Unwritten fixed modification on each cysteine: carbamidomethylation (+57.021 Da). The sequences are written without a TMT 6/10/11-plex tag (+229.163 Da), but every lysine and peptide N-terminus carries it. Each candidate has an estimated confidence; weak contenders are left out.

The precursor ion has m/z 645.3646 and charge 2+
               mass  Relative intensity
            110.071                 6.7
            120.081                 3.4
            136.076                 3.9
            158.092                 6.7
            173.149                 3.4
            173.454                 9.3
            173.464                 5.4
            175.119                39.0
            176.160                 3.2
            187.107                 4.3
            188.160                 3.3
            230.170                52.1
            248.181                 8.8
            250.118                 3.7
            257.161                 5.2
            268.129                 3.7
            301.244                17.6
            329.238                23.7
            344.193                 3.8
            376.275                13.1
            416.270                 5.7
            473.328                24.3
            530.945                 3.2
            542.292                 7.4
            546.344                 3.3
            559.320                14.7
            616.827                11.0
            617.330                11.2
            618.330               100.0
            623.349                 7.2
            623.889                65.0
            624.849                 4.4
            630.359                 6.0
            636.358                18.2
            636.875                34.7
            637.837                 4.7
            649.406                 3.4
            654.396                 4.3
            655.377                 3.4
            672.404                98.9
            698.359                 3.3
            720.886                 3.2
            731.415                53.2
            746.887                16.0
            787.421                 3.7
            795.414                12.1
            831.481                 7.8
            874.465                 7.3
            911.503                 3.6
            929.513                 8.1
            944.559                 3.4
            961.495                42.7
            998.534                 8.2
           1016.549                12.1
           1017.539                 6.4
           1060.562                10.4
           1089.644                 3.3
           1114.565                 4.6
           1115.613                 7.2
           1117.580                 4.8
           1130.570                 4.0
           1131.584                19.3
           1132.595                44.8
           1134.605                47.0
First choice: VSSDLPTSVR (almost certain)
Mods: only the fixed ones; Calculated monoisotopic mass: 1288.7190 Da; Mass error: -3.3 ppm; Share of listed intensity explained: 55%; Bonds covered: 7 of 9; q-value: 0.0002; Species: Homo sapiens
Annotation: [(158.092, "y1-17"), (175.119, "y1"), (187.107, "internal SV"), (230.170, "whole tag"), (257.161, "y2-17"), (301.244, "a1"), (329.238, "b1"), (344.193, "y3-17"), (416.270, "b2"), (542.292, "y5-17"), (559.320, "y5"), (618.330, "b4"), (636.358, "precursor-18(2+)"), (654.396, "y6-18"), (655.377, "y6-17"), (672.404, "y6"), (731.415, "b5"), (874.465, "y8"), (911.503, "b7-18"), (929.513, "b7"), (961.495, "y9"), (998.534, "b8-18"), (1016.549, "b8"), (1115.613, "b9")]

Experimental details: In terms of species, the sample is from Homo sapiens. The protease here was trypsin. The instrument was Orbitrap Fusion, and the fragmentation method was HCD.